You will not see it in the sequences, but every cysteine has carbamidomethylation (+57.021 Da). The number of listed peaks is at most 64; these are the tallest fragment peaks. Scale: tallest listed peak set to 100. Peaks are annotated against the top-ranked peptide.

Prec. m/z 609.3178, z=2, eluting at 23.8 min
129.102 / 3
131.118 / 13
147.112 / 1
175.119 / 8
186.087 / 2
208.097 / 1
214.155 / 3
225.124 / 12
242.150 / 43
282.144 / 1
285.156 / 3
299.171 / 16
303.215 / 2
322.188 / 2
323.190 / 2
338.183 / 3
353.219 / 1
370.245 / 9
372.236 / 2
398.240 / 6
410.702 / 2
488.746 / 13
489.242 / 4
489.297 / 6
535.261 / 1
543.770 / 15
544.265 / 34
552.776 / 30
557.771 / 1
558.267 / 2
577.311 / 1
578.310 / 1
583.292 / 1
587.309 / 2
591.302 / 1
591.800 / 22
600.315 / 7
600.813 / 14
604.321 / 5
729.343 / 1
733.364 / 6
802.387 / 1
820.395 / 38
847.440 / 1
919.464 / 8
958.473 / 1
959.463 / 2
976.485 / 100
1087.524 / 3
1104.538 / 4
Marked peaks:
mz,ion
175.119,y1
303.215,y2
489.297,y3
604.321,y4
733.364,y5
820.395,y6
410.702,y6(2+)
919.464,y7
976.485,y8
488.746,y8(2+)
1104.538,y9
552.776,y9(2+)
242.150,b2
299.171,b3
398.240,b4
729.343,b7
802.387,y6-H2O
958.473,y8-H2O
959.463,y8-NH3
1087.524,y9-NH3
543.770,y9-H2O(2+)
544.265,y9-NH3(2+)
225.124,b2-NH3
282.144,b3-NH3
214.155,a2
370.245,a4
600.315,parent-H2O(2+)
186.087,internal QG
285.156,internal QGV
Sequence: IQGVSEDWKR, 0.99
Chemical formula: C53H84N16O17
Precursor error: +0.8 ppm
Order taken from the database: none

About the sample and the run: Experimental condition: run type: standard. Ion dissociation was performed by HCD. Material: synthetic peptides.